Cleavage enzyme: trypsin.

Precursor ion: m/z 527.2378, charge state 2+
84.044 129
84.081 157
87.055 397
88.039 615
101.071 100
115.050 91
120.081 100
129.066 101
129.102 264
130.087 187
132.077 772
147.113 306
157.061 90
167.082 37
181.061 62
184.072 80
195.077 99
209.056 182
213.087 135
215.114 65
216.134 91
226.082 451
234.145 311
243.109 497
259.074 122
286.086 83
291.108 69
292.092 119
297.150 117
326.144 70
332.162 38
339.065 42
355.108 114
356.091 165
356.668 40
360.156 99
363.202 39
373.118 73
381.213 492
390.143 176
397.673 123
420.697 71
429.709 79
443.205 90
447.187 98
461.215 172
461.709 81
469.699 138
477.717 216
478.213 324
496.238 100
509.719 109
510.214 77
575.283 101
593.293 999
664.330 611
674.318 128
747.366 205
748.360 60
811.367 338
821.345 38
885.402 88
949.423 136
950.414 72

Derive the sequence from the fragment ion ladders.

The precursor, m/z 527.2378 with charge state 2+, has neutral mass 1052.461 Da.

From a start of water plus a proton (19.018), the y ions read from the C-terminal end:
y1 147.113: +128.095 = K
y2 234.145: +87.032 = S
y3 381.213: +147.068 = F
y4 496.238: +115.025 = D
y5 593.293: +97.055 = P
y6 664.330: +71.037 = A
y7 811.367: +147.037 = M(+15.99)
Delta (MH+ - last y): 242.10 = maybe N + Q; order not shown

b ions in order from the N-terminus, measured from a proton (1.007):
b2 243.109: +242.102 = maybe N + Q; order not shown
b3 390.143: +147.034 = M(+15.99)

Together the steps give {242.102}M(ox)APDFSK, with each open stretch written as its mass.

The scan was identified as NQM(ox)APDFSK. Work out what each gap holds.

The gap of 242.102 is NQ, calculated 242.102.
Total: 1052.460 Da calculated, 1052.461 Da from the precursor.

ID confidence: very strong
Labelled peaks: y1+ = 147.113, y2+ = 234.145, y3+ = 381.213, y4+ = 496.238, y5+ = 593.293, y5++ = 297.150, y6+ = 664.330, y7+ = 811.367, b2+ = 243.109, b3+ = 390.143, y1-H2O+ = 129.102, y1-NH3+ = 130.087, y2-H2O+ = 216.134, y3-H2O+ = 363.202, y5-H2O+ = 575.283, y7-CH4SO+ = 747.366, y7-NH3++ = 397.673, b2-NH3+ = 226.082, b3-CH4SO+ = 326.144, b3-NH3+ = 373.118, a1+ = 87.055, a2+ = 215.114, internal PD = 213.087, internal PDF = 360.156, internal PDFS = 447.187, immonium Q-NH3 = 84.044, immonium K-NH3 = 84.081, immonium D = 88.039, immonium Q = 101.071, immonium F = 120.081